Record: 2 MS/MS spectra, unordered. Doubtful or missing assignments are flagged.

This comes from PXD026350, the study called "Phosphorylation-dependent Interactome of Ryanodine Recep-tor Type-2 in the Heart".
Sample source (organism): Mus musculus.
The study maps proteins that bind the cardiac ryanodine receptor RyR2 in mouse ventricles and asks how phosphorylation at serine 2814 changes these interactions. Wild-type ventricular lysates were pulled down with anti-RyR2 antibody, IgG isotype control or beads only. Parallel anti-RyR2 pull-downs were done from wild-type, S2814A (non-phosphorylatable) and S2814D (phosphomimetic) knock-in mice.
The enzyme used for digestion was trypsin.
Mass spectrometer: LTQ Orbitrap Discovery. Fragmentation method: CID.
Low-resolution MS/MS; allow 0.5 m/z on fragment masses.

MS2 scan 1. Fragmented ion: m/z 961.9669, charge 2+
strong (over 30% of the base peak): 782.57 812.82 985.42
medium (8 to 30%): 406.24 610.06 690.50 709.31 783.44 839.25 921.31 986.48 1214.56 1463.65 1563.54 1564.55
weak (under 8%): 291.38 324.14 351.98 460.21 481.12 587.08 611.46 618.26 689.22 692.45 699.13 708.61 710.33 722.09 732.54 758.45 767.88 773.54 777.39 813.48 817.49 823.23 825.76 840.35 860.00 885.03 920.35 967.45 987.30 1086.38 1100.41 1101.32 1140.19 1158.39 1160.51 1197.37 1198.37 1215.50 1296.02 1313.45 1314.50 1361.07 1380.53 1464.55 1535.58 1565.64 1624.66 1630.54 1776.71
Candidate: (+57.02)-FFEEVNDPAKNDALEK [85%]
Calculated monoisotopic mass: 1921.9058 Da; Backbone bonds with an ion: 11 of 15; From protein: Very long-chain specific acyl-CoA dehydrogenase, mitochondrial (Acadvl, P50544); Residues: 113-128; Protein's organism: Mus musculus
Assigned peaks: 324.14 (a2), 351.98 (b2), 460.21 (y4), 481.12 (b3), 610.06 (b4), 689.22 (y6), 709.31 (b5), 710.33 (b5 isotope), 817.49 (y7), 823.23 (b6), 860.00 (y15^2), 920.35 (b7-18), 921.31 (b7-17), 967.45 (y9-18), 985.42 (y9), 986.48 (y9 isotope), 1100.41 (y10), 1101.32 (y10 isotope), 1214.56 (y11), 1215.50 (y11 isotope), 1313.45 (y12), 1314.50 (y12 isotope), 1463.65 (b12), 1464.55 (b12 isotope), 1630.54 (b14-17), 1776.71 (b15)

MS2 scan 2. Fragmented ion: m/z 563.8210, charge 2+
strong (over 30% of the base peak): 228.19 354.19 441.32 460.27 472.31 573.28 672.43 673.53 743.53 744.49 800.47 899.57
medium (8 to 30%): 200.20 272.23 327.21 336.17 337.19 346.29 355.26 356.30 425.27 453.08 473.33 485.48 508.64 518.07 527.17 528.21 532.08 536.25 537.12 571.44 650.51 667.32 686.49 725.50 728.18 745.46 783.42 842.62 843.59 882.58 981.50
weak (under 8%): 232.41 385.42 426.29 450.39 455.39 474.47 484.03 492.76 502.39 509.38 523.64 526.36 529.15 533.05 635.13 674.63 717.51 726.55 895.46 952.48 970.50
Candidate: (+57.02)-VAVNILNNGR [75%]
Assigned peaks: 200.20 (a2), 228.19 (b2), 327.21 (b3), 346.29 (y3), 441.32 (b4), 450.39 (y8^2), 460.27 (y4), 526.36 (a5), 573.28 (y5), 650.51 (b6-17), 667.32 (b6), 686.49 (y6), 783.42 (y7-17), 800.47 (y7), 895.46 (b8), 899.57 (y8), 952.48 (b9), 970.50 (y9)